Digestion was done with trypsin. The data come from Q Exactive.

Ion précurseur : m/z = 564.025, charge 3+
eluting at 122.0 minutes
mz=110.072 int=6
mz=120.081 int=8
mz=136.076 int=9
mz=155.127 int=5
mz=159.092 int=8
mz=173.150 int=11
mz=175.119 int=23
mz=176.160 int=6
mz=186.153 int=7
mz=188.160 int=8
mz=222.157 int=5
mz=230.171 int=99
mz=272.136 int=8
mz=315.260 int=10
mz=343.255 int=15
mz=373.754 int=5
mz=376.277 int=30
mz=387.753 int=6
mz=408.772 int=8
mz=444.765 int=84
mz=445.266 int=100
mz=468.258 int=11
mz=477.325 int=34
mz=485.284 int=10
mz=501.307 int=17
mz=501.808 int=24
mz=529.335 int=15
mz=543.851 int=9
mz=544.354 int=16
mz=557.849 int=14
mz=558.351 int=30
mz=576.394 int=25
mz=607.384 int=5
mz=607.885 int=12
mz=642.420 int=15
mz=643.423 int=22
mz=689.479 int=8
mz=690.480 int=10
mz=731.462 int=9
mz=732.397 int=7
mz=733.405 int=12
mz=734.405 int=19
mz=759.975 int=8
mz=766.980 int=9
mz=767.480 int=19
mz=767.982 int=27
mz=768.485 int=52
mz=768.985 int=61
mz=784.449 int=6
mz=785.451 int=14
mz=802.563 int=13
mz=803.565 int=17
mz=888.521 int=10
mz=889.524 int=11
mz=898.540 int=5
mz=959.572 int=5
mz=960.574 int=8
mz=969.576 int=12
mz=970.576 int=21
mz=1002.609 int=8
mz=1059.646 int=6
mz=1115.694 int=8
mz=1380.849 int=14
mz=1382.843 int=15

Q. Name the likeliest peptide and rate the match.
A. (tmt)-GK(tmt)EDLLVTK(tmt)
Confidence in the match: 99%

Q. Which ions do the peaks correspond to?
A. {"intact tag": 230.171, "b4++": 444.765, "y2+": 477.325, "y1+": 376.277, "prec-NH3+++": 558.351, "y3+": 576.394, "b5++": 501.307, "b6++": 557.849, "y5+": 802.563, "b4+": 888.521, "y4+": 689.479, "b7++": 607.384}

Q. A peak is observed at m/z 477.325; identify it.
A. m/z 477.325 is identified as y2+, representing the last 2 residues (TK), charge 1+.

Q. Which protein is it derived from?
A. rRNA 2'-O-methyltransferase fibrillarin (NOP1, P15646), residues 101 to 109.

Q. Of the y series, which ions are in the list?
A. y1, y2, y3, y4 and y5.